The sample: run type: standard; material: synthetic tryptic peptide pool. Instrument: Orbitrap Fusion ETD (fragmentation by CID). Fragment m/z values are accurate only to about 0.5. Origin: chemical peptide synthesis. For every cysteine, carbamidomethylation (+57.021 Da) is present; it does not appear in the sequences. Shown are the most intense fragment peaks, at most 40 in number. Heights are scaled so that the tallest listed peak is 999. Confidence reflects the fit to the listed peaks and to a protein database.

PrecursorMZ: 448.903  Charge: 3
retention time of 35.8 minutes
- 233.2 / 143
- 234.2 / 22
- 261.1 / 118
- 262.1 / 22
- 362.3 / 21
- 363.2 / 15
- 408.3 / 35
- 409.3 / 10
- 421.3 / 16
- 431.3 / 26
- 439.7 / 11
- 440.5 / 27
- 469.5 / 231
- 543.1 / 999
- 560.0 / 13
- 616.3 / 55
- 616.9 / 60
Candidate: LFFPEGGALKEH (highly likely, 90%)
PTMs: none | Intensity explained: 85%
Matched peaks: 469.5 (y9++), 543.1 (y10++), 362.3 (y10+++), 261.1 (b2), 408.3 (b3), 233.2 (a2), 409.3 (b3 M+1)